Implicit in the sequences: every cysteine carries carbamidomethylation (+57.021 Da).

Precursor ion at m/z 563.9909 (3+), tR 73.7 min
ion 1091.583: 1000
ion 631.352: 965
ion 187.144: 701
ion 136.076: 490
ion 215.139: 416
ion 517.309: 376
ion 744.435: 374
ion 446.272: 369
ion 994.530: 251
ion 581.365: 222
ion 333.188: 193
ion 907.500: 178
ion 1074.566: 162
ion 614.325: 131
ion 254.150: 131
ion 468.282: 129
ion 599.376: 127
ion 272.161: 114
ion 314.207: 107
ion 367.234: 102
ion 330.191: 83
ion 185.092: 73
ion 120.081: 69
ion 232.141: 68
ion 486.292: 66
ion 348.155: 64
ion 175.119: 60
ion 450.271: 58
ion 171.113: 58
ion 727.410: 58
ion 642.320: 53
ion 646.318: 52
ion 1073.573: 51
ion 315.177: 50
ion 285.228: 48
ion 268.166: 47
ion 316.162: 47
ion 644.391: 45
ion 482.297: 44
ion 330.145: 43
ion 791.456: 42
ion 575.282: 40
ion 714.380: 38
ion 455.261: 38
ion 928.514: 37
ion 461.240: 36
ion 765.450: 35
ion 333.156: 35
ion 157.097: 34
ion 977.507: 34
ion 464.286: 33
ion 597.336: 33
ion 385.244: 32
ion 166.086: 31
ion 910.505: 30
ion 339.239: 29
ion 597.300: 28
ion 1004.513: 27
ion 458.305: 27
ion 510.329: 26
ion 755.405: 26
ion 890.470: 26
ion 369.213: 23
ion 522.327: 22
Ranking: {"TLVATLPSYLNALTGR": 0.99}
Modifications: none
Molecular formula: C76H128N20O23
Theoretical neutral mass: 1688.9461 Da
Precursor error: +2.8 ppm
Share of listed intensity explained: 89%
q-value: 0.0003
Residues the ladder does not order: T1-L2
Peak labels: immonium Y at 136.076 | int PS-CO at 157.097 | int VA at 171.113 | y1 at 175.119 | int PS at 185.092 | a2 at 187.144 | b2 at 215.139 | y2 at 232.141 | int VAT-H2O at 254.150 | int VAT at 272.161 | b3 at 314.207 | y3-H2O at 315.177 | y3-NH3 at 316.162 | int PSY-H2O at 330.145 | y3 at 333.188 | int PSY at 348.155 | b4-H2O at 367.234 | b4 at 385.244 | y4 at 446.272 | int LPSY at 461.240 | b5-H2O at 468.282 | b5 at 486.292 | y5 at 517.309 | int PSYLN at 575.282 | b6-H2O at 581.365 | b6 at 599.376 | y6-NH3 at 614.325 | y6 at 631.352 | int PSYLNA at 646.318 | y7-NH3 at 727.410 | y7 at 744.435 | b8-H2O at 765.450 | y8-NH3 at 890.470 | y8 at 907.500 | b9-H2O at 928.514 | y9-NH3 at 977.507 | y9 at 994.530 | y10-H2O at 1073.573 | y10-NH3 at 1074.566 | y10 at 1091.583

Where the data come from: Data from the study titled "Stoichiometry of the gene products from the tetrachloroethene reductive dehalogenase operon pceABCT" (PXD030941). Sonication lysis, ultracentrifugation into soluble and membrane fractions, RapiGest, reduction/alkylation, Trypsin/LysC digestion, C18 stage tip; nanoLC C18 150 min gradient on Orbitrap Exploris 480, DDA top10 HCD. Proteolysis was carried out with trypsin. What were the spectra measured on? Orbitrap Exploris 480.